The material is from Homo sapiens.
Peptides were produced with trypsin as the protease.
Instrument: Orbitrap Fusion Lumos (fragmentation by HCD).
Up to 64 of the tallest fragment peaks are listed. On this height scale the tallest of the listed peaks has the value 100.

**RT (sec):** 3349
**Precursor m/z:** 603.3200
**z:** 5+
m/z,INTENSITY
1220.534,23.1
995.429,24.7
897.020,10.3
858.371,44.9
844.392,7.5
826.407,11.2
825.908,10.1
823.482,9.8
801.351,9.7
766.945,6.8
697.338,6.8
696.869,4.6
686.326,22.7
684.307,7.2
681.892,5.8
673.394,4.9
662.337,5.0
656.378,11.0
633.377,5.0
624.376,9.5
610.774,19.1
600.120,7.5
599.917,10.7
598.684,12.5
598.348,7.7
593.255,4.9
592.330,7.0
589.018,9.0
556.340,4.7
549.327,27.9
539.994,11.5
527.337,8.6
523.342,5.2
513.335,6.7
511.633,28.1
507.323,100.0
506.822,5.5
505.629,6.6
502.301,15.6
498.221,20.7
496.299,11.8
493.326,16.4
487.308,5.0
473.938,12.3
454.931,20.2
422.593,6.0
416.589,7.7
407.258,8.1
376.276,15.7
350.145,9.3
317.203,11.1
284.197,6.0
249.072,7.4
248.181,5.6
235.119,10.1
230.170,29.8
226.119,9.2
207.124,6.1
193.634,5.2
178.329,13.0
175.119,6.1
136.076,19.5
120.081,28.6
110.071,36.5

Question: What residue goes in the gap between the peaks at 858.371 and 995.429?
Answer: The step is 137.058; histidine (H) has residue mass 137.059 and matches it.

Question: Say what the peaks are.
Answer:
m/z 110.07: imm. H
m/z 120.08: imm. F
m/z 136.08: imm. Y
m/z 175.12: y1
m/z 207.12: int PH-CO
m/z 226.12: int PQ
m/z 230.17: whole tag
m/z 235.12: int PH
m/z 284.20: int GLL
m/z 317.20: b1
m/z 350.15: int PHN[Deamidated]
m/z 416.59: b7 3+
m/z 454.93: b8 3+
m/z 473.94: b9 3+
m/z 487.31: int EK[TMT6plex]
m/z 498.22: y8 2+
m/z 507.32: b5 2+
m/z 511.63: b10 3+
m/z 527.34: b3
m/z 549.33: b11 3+
m/z 598.35: b12 3+
m/z 598.68: b12 3+ M+1
m/z 599.92: precursor-NH3 5+
m/z 600.12: precursor-NH3 5+ M+1
m/z 610.77: y10 2+
m/z 624.38: b7 2+
m/z 656.38: b4
m/z 673.39: b14 3+
m/z 681.89: b8 2+
m/z 684.31: y11 2+
m/z 686.33: y5
m/z 766.95: b10 2+
m/z 801.35: y6
m/z 823.48: b11 2+
m/z 825.91: y14 2+
m/z 826.41: y14 2+ M+1
m/z 858.37: y7
m/z 897.02: b12 2+
m/z 995.43: y8
m/z 1220.53: y10

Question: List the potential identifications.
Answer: [TMT6plex]-SPLEK[TMT6plex]PHN[Deamidated]GLLFPQHGDYQYGR
Posterior probability: 95%

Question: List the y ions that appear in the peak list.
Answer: y1, y5, y6, y7, y8, y10, y11 and y14.

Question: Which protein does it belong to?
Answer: Solute carrier family 35 member E1 (SLC35E1, Q96K37), residues 363 to 384.